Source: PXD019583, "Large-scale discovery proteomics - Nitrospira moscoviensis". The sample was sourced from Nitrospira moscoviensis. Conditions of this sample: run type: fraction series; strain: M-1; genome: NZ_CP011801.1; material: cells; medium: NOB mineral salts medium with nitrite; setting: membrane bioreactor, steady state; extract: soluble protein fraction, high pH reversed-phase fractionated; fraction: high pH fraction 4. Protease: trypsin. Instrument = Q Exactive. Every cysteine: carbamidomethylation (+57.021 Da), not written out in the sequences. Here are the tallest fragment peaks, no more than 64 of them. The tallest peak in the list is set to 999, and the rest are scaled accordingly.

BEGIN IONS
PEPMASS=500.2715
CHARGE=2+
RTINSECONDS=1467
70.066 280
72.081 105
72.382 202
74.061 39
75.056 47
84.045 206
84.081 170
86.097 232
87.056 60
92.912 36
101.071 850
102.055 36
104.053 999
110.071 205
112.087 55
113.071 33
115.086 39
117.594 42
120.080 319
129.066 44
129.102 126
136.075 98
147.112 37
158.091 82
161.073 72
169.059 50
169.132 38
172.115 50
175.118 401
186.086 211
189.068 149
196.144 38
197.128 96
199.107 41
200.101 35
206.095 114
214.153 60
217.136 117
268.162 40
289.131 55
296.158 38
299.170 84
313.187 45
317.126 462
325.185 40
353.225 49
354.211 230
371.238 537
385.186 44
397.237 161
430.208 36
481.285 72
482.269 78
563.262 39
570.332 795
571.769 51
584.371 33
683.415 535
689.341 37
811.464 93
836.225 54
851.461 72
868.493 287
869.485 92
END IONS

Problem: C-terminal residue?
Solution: Arginine [R].

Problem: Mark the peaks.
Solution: 175.118 is y1 +R, 371.238 is y3 +PV, 570.332 is y5 +AQ, 683.415 is y6 +L, 868.493 is y8 +GQ, 189.068 is b2 +MG, 317.126 is b3 +Q, 430.208 is b4 +L, 158.091 is y1-NH3, 353.225 is y3-H2O, 354.211 is y3-NH3, 481.285 is y4-H2O, 482.269 is y4-NH3, 851.461 is y8-NH3, 161.073 is a2, 289.131 is a3, 169.132 is int(PV-CO), 186.086 is int(GQ), 197.128 is int(PV), 200.101 is int(AQ), 299.170 is int(GQL), 313.187 is int(QLA), 325.185 is int(QPV), 70.066 is immonium P, 72.081 is immonium V, 84.045 is immonium Q-NH3, 86.097 is immonium L/I, 101.071 is immonium Q, 104.053 is immonium M, 112.087 is immonium R-NH3

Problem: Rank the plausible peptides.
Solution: {"MGQLAQPVR": 0.99}

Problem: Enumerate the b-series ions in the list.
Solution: b2, b3 and b4.